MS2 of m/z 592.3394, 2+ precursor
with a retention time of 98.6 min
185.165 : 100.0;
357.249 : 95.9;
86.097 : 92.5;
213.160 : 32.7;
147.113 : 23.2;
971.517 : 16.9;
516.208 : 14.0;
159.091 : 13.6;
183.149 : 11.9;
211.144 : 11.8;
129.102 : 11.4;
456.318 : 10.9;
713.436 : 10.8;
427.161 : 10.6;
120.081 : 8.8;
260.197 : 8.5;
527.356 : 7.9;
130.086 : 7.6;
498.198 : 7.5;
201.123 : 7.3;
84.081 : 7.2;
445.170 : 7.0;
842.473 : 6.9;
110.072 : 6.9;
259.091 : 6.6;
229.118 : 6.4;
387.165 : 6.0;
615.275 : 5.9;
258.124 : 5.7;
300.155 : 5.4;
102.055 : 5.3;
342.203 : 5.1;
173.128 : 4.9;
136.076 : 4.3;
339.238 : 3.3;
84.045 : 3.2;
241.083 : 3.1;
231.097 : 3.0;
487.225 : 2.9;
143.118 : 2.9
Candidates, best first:
1) LVEEWAVPLK [99%]
Chemical formula: C57H90N12O15
Bond coverage: 8 of 9
Observed mass: 1182.664 Da
Order not shown by the fragments: L1-V2
Identified fragments: 84.045 [immonium E-H2O]; 84.081 [immonium K-NH3]; 86.097 [immonium L/I]; 102.055 [immonium E]; 129.102 [y1-H2O]; 130.086 [y1-NH3]; 147.113 [y1]; 159.091 [immonium W]; 183.149 [PL-CO internal]; 185.165 [a2]; 201.123 [VE-CO internal]; 211.144 [PL internal]; 213.160 [b2]; 229.118 [VE internal]; 231.097 [EE-CO internal]; 241.083 [EE-H2O internal]; 258.124 [WA internal]; 259.091 [EE internal]; 260.197 [y2]; 339.238 [y3-H2O]; 342.203 [b3]; 357.249 [y3]; 387.165 [EWA internal]; 427.161 [EEW-H2O internal]; 445.170 [EEW internal]; 456.318 [y4]; 516.208 [EEWA internal]; 527.356 [y5]; 713.436 [y6]; 842.473 [y7]; 971.517 [y8]

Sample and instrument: The sample comes from Glycine max. Conditions of this sample: material: leaf; setting: growth chamber, vermiculite; time: 28 days after planting. enzyme=trypsin. Note that the instrument was Q Exactive HF.